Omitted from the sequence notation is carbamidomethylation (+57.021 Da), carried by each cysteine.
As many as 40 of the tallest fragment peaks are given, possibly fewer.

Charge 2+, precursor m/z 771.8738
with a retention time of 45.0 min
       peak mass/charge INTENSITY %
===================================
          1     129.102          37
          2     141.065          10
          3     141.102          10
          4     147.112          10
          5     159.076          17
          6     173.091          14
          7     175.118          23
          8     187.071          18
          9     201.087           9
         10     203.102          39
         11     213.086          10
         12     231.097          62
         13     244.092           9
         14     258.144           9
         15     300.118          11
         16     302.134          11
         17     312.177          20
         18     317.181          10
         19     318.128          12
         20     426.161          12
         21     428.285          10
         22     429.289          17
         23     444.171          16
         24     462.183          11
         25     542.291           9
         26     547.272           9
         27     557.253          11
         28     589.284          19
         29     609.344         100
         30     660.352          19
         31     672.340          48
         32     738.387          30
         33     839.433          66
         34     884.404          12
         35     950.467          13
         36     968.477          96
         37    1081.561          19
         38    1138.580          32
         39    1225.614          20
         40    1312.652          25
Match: TESSGIETEPTVHR
Certainty: 0.99
Modifications: none; Molecular formula: C63H103N19O26; Precursor mass error: +0.6 ppm; Share of listed intensity explained: 67%; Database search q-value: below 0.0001; Measured neutral mass: 1541.733 Da; Residues the ladder does not order: T1-E2, P10-V12
Peaks accounted for: [(609.344, "y_5"), (968.477, "y_8"), (839.433, "y_7"), (231.097, "b_2"), (203.102, "a_2"), (1138.580, "y_10"), (738.387, "y_6"), (1312.652, "y_12"), (175.118, "y_1"), (1225.614, "y_11"), (312.177, "y_2"), (1081.561, "y_9"), (444.171, "b_5-H2O"), (950.467, "y_8-H2O"), (318.128, "b_3"), (557.253, "b_6-H2O"), (300.118, "b_3-H2O"), (462.183, "b_5"), (213.086, "b_2-H2O"), (258.144, "internal-SGI")]

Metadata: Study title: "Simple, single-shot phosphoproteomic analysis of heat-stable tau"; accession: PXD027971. Species listed for the study: Macaca mulatta and Rattus norvegicus. The sample: material: dorsolateral prefrontal cortex; time: 15.5 years of age; age group: young; extract: heat-stable fraction, total lysate (unenriched). The peptides result from digestion with trypsin. The measurements were made on Q Exactive.